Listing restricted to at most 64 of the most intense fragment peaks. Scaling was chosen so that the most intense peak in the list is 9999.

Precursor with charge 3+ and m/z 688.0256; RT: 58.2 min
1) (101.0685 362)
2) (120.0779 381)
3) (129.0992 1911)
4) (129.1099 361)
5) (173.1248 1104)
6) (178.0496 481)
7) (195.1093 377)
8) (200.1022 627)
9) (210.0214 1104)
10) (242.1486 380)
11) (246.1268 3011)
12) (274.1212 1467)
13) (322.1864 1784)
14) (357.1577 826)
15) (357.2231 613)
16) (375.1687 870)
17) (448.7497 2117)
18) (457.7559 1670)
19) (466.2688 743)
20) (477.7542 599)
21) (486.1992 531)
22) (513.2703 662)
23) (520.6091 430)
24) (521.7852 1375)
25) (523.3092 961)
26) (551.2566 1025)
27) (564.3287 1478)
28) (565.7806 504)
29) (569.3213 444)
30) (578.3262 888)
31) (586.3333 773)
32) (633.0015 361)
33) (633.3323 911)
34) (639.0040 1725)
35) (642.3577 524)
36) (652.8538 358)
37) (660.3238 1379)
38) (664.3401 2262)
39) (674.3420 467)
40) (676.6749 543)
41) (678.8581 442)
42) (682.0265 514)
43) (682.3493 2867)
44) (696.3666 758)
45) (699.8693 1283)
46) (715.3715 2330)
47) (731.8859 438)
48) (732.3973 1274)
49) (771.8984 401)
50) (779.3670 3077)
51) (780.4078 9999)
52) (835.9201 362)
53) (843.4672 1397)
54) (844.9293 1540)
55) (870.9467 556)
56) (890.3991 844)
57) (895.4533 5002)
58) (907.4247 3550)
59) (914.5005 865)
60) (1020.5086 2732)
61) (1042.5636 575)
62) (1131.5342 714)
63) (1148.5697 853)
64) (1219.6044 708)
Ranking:
1. SIRTQEKAQLQDLNDRF: very strong, 99%
Mods: none
Elemental formula: C87H144N28O30
Calculated monoisotopic mass: 2061.0603 Da
Mass error: -2.6 ppm
Explained intensity: 47%
Bonds covered: 11 of 16
Observed mass: 2061.055 Da
Peak labels:
200.1022: AQ internal
242.1486: QL internal
322.1864: y2
357.2231: b3
448.7497: b8-H2O^2+
457.7559: b8^2+
513.2703: b9-NH3^2+
521.7852: b9^2+
551.2566: y4
565.7806: y9-H2O^2+
569.3213: b10-H2O^2+
578.3262: b10^2+
586.3333: b5
642.3577: b11^2+
664.3401: y5
682.0265: prec-H2O^3+
682.3493: prec-NH3^3+
699.8693: b12^2+
715.3715: b6
779.3670: y6
843.4672: b7
870.9467: b15^2+
890.3991: y7-NH3
907.4247: y7
914.5005: b8
1020.5086: y8
1042.5636: b9
1131.5342: y9-NH3
1148.5697: y9
1219.6044: y10

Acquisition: Sample species: Homo sapiens. Sample conditions: material: prefrontal cortex, sarkosyl-insoluble filament extract; clinical group: FTLD-TDP type C; extract: sarkosyl-insoluble, chymotrypsin digest; fraction: 3. Enzyme: chymotrypsin. The instrument in this experiment was Q Exactive Plus; ions were fragmented by HCD.